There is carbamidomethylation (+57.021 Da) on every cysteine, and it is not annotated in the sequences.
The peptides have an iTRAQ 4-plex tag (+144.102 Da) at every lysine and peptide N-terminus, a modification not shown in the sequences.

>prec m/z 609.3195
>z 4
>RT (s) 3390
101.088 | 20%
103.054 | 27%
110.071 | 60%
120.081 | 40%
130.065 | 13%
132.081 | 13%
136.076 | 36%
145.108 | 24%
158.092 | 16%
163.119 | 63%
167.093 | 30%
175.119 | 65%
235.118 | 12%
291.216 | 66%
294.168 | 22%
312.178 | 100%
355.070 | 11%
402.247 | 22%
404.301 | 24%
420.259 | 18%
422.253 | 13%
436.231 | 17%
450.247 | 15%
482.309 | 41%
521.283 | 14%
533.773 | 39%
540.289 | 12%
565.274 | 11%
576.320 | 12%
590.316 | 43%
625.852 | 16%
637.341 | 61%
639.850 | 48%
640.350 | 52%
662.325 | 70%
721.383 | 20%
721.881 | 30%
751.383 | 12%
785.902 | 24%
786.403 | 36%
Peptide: EGAIHREELVYELNPLDHR
Confidence: confident
Modifications: only the fixed ones | Elemental formula: C104[13C]3H168N31[15N]O33 | Mass error: -1.4 ppm | Cleavages seen: 10 of 18 | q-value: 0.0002 | Neutral mass: 2433.249 Da
Ion assignments:
- 110.07: imm(H)
- 136.08: imm(Y)
- 145.11: cleaved tag
- 158.09: y_1-NH3
- 175.12: y_1
- 294.17: y_2-H2O
- 312.18: y_2
- 533.77: b_8++
- 540.29: y_4
- 590.32: b_9++
- 637.34: y_5
- 639.85: b_10++
- 640.35: b_10++ M+1
- 721.38: b_11++
- 721.88: b_11++ M+1
- 751.38: y_6
- 785.90: b_12++
- 786.40: b_12++ M+1

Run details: The sample material stems from Homo sapiens. Conditions of this sample: material: brain vessel tissue; groups in itraq mix: control and three intracranial aneurysm subgroups (pooled). Digested with trypsin. Mass spectrometer: LTQ Orbitrap. Fragmentation method: HCD.